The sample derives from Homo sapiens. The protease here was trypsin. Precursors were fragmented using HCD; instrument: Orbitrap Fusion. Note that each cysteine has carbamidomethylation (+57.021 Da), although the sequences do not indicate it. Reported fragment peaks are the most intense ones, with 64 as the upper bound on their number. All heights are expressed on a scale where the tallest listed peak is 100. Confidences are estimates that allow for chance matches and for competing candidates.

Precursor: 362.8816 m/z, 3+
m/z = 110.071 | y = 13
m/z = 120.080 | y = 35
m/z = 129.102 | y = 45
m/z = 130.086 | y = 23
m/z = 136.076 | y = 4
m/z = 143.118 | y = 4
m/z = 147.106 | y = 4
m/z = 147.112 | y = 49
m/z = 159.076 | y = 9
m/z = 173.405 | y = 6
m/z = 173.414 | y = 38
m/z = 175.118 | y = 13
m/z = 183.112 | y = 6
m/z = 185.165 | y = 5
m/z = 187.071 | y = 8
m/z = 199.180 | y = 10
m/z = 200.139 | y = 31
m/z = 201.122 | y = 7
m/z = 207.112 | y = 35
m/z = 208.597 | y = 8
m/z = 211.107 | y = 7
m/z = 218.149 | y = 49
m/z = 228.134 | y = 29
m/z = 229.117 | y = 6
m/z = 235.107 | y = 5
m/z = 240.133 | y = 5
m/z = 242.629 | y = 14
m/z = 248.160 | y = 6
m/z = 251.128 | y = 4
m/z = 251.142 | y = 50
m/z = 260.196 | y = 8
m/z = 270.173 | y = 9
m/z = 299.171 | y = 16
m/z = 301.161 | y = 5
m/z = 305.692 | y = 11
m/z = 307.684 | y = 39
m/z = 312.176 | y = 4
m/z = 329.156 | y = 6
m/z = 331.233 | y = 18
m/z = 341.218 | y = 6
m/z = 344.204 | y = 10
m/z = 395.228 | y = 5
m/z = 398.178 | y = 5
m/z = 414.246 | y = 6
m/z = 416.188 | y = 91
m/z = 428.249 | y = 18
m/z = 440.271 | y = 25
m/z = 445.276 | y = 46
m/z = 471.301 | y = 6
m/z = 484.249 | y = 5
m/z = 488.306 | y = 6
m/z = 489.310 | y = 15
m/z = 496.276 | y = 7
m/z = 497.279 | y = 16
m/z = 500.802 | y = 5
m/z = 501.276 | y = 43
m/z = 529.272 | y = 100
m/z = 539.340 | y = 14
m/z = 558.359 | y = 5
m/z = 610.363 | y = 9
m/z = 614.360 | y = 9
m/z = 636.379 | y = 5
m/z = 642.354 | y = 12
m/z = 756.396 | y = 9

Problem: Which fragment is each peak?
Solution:
147.112  y1
218.149  y2
331.233  y3
445.276  y4
558.359  y5
301.161  b3
416.188  b4
208.597  b4(2+)
529.272  b5
642.354  b6
756.396  b7
129.102  y1-18
130.086  y1-17
200.139  y2-18
201.122  y2-17
428.249  y4-17
398.178  b4-18
501.276  a5
614.360  a6
299.171  int NLA
329.156  int GRD
341.218  int LIN

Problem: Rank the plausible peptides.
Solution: SGRDLINLAK
Confidence: 99%

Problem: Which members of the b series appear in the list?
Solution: b3, b4, b5, b6 and b7.

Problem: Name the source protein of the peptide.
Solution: rRNA 2'-O-methyltransferase fibrillarin (FBL, P22087), residues 196 to 205.